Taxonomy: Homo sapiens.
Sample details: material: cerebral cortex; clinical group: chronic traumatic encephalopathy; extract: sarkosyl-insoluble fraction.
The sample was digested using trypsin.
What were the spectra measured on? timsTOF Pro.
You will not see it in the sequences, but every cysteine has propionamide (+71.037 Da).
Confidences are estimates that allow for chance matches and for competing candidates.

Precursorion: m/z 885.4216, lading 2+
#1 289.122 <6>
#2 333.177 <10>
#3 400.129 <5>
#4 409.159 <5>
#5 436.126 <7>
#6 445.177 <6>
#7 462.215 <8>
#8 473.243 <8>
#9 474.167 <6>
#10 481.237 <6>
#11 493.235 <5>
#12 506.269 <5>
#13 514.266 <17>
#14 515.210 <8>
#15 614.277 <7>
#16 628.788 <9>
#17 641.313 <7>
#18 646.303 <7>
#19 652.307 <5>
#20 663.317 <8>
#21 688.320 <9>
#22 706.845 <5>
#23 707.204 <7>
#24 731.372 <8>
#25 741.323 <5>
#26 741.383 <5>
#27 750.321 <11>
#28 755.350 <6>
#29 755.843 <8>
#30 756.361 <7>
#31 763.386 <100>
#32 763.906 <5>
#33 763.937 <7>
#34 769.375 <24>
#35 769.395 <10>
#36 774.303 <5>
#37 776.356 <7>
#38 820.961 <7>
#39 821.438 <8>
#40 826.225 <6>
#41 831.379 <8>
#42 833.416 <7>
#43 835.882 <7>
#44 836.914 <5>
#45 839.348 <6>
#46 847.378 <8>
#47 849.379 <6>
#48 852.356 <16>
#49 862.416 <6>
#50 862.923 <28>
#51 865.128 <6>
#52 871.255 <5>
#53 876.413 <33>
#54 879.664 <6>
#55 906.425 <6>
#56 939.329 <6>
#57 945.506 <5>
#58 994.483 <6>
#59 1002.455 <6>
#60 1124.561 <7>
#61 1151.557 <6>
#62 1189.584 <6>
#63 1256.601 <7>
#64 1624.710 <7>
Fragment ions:
333.177 → y3
462.215 → y4
481.237 → internal PSAPQ
514.266 → b4
628.788 → y12^2+
646.303 → b12-NH3^2+
706.845 → y13^2+
741.383 → a7
763.386 → y14^2+
769.375 → b7
776.356 → y7
876.413 → prec-H2O^2+
994.483 → b9
Best hit: EDLRPSAPQQEGEAS[Formyl]K
Confidence in the match: 40%
Competing matches: none